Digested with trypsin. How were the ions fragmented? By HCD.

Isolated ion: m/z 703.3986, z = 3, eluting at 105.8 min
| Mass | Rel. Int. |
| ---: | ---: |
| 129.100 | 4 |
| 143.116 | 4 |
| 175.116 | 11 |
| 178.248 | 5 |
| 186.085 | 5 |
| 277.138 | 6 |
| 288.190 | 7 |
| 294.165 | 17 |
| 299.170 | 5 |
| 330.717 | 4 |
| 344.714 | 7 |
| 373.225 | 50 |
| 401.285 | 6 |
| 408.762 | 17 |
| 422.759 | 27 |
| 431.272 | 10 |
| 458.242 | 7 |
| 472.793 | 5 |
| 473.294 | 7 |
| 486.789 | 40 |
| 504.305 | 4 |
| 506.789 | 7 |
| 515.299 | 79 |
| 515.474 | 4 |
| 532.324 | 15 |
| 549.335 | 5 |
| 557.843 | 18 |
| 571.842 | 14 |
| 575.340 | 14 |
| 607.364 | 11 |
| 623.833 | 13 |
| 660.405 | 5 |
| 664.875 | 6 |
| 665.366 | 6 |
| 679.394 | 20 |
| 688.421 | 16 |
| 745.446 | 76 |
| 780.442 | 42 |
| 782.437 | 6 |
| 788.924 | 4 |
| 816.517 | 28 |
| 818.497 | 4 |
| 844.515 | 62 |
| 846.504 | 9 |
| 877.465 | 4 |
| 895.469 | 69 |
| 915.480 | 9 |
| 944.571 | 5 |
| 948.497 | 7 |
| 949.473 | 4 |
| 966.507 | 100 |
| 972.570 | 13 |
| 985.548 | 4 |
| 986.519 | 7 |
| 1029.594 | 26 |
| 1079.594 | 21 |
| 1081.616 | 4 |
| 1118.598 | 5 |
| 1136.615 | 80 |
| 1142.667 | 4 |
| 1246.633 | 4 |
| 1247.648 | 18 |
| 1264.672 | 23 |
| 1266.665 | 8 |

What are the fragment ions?
175.116 [y1], 186.085 [QG internal], 277.138 [b2-NH3], 294.165 [b2], 299.170 [QGL internal], 344.714 [b6++], 373.225 [b7++], 401.285 [y3], 422.759 [b8++], 486.789 [b9++], 504.305 [b4], 506.789 [b10-NH3++], 515.299 [b10++], 532.324 [y4], 571.842 [b11++], 575.340 [b5], 607.364 [b12++], 623.833 [y11-H2O++], 664.875 [b13++], 679.394 [y5], 688.421 [b6], 745.446 [b7], 780.442 [y6], 788.924 [b15++], 816.517 [a8], 844.515 [b8], 877.465 [y7-H2O], 895.469 [y7], 944.571 [a9], 948.497 [y8-H2O], 949.473 [y8-NH3], 966.507 [y8], 972.570 [b9], 1029.594 [b10], 1079.594 [y9], 1118.598 [y10-H2O], 1136.615 [y10], 1142.667 [b11], 1247.648 [y11-NH3], 1264.672 [y11]

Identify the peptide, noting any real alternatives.
- HRPIALGVQGLADTFMLLR, probability 99%

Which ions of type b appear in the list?
b2, b4, b5, b6, b7, b8, b9, b10, b11, b12, b13 and b15.

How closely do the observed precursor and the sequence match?
Expected m/z 703.3981; deviation +0.7 ppm.